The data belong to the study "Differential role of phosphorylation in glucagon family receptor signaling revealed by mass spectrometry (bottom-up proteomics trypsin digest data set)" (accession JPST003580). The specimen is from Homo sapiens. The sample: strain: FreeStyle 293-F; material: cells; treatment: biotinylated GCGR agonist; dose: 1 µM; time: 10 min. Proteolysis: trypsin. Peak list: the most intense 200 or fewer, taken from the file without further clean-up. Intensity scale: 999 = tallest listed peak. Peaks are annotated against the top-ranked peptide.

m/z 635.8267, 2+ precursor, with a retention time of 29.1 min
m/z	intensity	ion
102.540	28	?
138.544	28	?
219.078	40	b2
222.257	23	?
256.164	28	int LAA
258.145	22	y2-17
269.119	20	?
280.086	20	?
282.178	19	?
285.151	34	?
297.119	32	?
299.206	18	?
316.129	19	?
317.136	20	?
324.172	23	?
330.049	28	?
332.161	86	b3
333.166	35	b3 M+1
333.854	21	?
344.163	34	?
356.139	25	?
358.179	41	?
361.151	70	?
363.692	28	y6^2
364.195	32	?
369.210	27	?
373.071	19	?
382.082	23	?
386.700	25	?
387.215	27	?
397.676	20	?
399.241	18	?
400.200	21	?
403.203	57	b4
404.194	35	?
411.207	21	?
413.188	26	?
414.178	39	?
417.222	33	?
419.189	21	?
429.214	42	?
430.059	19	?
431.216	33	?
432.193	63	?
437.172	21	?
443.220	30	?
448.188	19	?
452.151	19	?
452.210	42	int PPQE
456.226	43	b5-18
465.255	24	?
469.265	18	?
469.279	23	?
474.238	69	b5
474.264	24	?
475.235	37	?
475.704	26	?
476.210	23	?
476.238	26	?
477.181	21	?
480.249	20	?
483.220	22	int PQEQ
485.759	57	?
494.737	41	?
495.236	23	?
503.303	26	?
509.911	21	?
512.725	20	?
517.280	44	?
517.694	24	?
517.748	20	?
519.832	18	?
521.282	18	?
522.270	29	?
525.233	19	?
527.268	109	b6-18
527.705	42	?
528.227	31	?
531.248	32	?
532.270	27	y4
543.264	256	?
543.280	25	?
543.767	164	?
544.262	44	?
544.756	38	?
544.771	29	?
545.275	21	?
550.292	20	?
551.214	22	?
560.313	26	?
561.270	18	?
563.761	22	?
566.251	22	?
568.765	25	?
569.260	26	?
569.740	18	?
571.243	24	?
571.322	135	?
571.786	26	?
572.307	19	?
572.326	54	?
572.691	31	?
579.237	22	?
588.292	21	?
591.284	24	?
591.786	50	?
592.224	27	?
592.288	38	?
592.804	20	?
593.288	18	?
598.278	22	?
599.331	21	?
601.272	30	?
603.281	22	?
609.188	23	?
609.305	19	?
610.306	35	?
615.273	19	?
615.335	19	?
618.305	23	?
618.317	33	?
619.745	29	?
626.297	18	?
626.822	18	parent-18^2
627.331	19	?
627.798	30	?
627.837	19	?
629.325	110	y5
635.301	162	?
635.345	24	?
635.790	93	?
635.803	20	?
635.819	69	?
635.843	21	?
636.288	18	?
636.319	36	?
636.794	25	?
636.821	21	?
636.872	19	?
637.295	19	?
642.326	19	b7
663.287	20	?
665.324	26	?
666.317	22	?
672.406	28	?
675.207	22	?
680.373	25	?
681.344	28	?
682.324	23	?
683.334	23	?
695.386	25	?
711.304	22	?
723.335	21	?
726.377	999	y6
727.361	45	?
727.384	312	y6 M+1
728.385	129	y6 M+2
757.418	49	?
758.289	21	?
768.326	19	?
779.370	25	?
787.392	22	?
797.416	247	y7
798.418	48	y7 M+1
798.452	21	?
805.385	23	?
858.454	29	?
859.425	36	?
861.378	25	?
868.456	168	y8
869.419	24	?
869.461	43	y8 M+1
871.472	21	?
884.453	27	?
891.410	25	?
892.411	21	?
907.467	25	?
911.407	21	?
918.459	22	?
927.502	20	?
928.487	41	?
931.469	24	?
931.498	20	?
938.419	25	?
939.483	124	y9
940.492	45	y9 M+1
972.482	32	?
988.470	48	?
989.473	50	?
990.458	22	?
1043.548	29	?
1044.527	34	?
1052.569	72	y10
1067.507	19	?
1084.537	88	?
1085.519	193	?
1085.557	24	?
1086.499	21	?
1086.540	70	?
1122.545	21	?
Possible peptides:
1. SMLAAAPPQEQK (confidence 99%)
Modifications: none
Chemical formula: C54H91N15O18S
Calculated mass: 1269.6387 Da
Error: +0.1 ppm
Matched intensity: 34%
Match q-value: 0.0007
Protein match: Polyadenylate-binding protein 4 (PABPC4, Q13310)
Position in protein: 557-568
Species: Homo sapiens
Termini: one end was not made by the enzyme